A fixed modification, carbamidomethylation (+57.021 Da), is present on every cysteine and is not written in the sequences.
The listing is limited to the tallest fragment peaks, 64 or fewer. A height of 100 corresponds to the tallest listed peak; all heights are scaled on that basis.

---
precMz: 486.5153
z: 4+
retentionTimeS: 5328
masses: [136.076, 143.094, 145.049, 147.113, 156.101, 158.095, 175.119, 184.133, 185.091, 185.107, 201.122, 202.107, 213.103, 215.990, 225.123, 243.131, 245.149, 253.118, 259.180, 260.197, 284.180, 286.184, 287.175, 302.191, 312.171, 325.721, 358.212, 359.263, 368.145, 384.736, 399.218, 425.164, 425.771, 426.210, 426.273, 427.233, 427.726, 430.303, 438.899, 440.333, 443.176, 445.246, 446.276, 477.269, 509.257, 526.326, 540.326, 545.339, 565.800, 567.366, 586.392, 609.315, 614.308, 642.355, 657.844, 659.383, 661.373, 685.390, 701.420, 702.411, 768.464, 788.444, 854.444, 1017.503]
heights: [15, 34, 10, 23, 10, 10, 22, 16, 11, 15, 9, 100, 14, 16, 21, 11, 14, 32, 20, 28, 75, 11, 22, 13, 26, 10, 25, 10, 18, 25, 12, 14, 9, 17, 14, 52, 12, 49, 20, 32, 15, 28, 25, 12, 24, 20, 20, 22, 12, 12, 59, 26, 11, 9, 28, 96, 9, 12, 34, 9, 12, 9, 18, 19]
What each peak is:
m/z 175.119: y1 +R
m/z 399.218: y6++
m/z 854.444: y7 +G
m/z 427.726: y7++
m/z 1017.503: y8 +Y
m/z 509.257: y8++
m/z 565.800: y9++ +I
m/z 609.315: y10++ +S
m/z 657.844: y11++ +P
m/z 438.899: y11+++
m/z 287.175: b2 +(+26)-IF
m/z 358.212: b3 +A
m/z 445.246: b4 +S
m/z 158.095: y1-NH3
m/z 286.184: y2-NH3
m/z 427.233: b4-H2O
m/z 259.180: a2
m/z 136.076: Imm-Y
Peptide matches:
1. (+26)-IFASIAPSIYGHEDIKR	85%
Intensity explained: 26%
Source protein: DNA replication licensing factor MCM2 (Mcm2, P97310)
Organism: Mus musculus
Residues the ladder does not order: I1-F2, I5-A6, H12-K16

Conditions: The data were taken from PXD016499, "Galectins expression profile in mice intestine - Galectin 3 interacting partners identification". The sample under study is from Mus musculus. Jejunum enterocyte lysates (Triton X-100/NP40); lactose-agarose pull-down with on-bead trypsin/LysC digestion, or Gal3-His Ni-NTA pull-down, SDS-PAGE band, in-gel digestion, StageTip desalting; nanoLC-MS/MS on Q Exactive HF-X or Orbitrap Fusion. Recorded for this sample: strain: C57BL/6; material: jejunum enterocytes. The digestion used trypsin. MS2 fragmentation method: HCD.